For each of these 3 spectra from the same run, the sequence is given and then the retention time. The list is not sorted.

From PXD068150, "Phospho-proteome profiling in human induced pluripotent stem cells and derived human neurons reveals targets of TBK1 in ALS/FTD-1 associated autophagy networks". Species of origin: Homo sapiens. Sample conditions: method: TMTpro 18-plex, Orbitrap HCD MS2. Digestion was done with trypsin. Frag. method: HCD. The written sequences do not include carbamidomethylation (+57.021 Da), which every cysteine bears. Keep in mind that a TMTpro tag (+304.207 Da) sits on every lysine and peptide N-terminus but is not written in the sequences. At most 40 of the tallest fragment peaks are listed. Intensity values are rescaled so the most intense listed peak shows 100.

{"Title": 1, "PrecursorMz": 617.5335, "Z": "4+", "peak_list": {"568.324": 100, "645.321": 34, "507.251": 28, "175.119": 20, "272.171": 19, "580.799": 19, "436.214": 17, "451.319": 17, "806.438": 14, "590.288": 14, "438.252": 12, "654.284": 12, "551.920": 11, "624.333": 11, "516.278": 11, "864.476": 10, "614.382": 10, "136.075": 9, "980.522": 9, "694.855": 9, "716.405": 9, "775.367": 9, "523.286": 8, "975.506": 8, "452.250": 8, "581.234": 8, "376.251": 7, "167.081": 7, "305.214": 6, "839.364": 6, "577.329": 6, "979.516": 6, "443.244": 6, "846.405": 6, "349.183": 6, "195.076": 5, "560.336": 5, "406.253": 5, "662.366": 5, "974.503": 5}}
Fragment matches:
m/z 175.119: y1 +R
m/z 349.183: y3 +SS
m/z 436.214: y4 +S
m/z 507.251: y5 +A
m/z 654.284: y6 +M(+15.99)
m/z 839.364: y8 +GQ
m/z 376.251: b1 +A
m/z 523.286: b2 +M(+15.99)
m/z 624.333: b3 +T
m/z 590.288: y6-64
m/z 775.367: y8-64
m/z 846.405: y9-64
m/z 560.336: b3-64
m/z 806.438: b5-98
m/z 305.214: cleaved tag
Proposed peptide: AM(+15.99)TLS(+79.97)PQEEVAAGQM(+15.99)ASSSR (98%)
RT: 131.0 min

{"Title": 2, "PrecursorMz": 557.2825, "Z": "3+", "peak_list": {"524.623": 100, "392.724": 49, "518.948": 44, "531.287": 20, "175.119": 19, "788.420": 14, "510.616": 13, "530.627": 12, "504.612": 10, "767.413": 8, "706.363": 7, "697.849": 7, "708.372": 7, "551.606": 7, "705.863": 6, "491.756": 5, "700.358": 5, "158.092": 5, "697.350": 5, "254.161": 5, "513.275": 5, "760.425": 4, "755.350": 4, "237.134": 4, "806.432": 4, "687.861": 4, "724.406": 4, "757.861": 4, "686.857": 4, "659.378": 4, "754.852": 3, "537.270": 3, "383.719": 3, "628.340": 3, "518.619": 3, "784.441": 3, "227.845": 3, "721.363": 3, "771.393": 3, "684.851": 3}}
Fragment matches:
m/z 175.119: y1 +R
m/z 531.287: y5
m/z 784.441: y7 +PR
m/z 392.724: y7^2
m/z 158.092: y1-17
m/z 513.275: y5-18
m/z 767.413: y7-17
m/z 383.719: y7-18^2
m/z 491.756: y9-98^2
m/z 659.378: b3-98
m/z 788.420: b4-98
m/z 524.623: p-98^3
m/z 551.606: p-17^3
m/z 254.161: internal PR
Proposed peptide: RES(+79.97)EPRPTSAR (98%)
RT: 62.6 min

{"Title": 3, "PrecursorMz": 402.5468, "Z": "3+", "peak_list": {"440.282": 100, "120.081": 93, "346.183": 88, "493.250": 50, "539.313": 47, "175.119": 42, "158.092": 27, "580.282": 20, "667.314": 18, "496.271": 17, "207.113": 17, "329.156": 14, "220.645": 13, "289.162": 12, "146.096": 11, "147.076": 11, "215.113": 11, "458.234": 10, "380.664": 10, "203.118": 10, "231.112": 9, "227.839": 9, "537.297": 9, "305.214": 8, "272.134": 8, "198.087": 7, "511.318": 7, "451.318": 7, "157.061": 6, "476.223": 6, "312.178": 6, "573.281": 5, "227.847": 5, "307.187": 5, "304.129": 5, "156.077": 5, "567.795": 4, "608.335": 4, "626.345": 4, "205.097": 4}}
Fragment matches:
m/z 175.119: y1 +R
m/z 289.162: y3 +GG
m/z 346.183: y4 +G
m/z 493.250: y5 +F
m/z 580.282: y6 +S
m/z 667.314: y7 +S
m/z 539.313: b2 +AY
m/z 626.345: b3 +S
m/z 158.092: y1-17
m/z 215.113: y2-17
m/z 272.134: y3-17
m/z 329.156: y4-17
m/z 476.223: y5-17
m/z 608.335: b3-18
m/z 511.318: a2
m/z 205.097: internal FG
m/z 120.081: imm F
m/z 305.214: cleaved tag
Proposed peptide: AYSSFGGGR (99%)
RT: 80.7 min